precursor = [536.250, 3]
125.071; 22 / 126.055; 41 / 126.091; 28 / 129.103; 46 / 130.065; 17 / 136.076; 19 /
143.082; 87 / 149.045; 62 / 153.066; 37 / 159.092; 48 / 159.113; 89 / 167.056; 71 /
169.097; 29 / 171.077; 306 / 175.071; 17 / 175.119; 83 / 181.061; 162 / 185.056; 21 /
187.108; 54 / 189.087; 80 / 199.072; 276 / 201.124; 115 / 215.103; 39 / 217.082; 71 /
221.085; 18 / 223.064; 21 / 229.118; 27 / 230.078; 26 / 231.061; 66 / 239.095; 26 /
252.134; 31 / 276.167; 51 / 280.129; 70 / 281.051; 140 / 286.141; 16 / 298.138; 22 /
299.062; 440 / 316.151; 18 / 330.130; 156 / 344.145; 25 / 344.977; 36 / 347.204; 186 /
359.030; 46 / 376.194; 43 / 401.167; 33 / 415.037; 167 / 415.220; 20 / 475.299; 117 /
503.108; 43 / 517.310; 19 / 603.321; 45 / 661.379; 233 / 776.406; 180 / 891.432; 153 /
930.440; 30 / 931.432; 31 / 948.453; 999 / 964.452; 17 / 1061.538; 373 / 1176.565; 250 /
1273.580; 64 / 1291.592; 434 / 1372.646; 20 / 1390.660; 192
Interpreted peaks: none made
Assignment: unassigned
Observed mass: 1605.728 Da

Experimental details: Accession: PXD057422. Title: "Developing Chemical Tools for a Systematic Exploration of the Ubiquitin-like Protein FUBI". organism=Homo sapiens. Conditions of this sample: strain: HEK293T; material: cell lysate pulldown; extract: neutravidin affinity pulldown. The sample was digested using trypsin. Run on Orbitrap Exploris 480. Note that fragments of known charge are reported as if singly charged.